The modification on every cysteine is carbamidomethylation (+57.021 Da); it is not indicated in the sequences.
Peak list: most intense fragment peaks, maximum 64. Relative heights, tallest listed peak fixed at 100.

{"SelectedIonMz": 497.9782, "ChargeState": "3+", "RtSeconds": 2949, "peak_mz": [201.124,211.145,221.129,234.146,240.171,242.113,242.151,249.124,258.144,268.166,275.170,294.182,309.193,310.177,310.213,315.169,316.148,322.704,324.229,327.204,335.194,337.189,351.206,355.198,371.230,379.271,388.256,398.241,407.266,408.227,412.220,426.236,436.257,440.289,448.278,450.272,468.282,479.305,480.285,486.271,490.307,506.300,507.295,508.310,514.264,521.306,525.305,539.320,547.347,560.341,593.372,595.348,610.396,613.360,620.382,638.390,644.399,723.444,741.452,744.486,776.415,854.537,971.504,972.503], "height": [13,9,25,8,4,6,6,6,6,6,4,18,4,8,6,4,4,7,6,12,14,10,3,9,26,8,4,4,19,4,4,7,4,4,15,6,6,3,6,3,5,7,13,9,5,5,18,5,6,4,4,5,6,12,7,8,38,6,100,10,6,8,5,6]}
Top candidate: VASGPIILPPVITSK, high, 99%
Modified residues: none
Formula: C70H122N16O19
Error: +3.7 ppm
Backbone bonds with an ion: 11 of 14
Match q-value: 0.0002
Measured neutral mass: 1490.913 Da
Order not fixed by the main ion series: V1-S3, S14-K15
Fragment annotation: 234.146 = y2, 335.194 = y3, 448.278 = y4, 547.347 = y5, 644.399 = y6, 322.704 = y6++, 741.452 = y7, 371.230 = y7++, 854.537 = y8, 258.144 = b3, 315.169 = b4, 412.220 = b5, 525.305 = b6, 638.390 = b7, 723.444 = y7-H2O, 507.295 = b6-H2O, 620.382 = b7-H2O, 610.396 = a7, 211.145 = int. PI, 242.113 = int. SGP, 268.166 = int. GPI, 294.182 = int. PPV, 310.213 = int. PVI, 324.229 = int. PII, 355.198 = int. SGPI, 407.266 = int. LPPV, 595.348 = int. PPVITS

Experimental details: The sample was sourced from Galleria mellonella. Recorded for this sample: material: saliva; time: larva; medium: beeswax. The peptides result from digestion with trypsin. The experiment used Q Exactive HF as its mass spectrometer.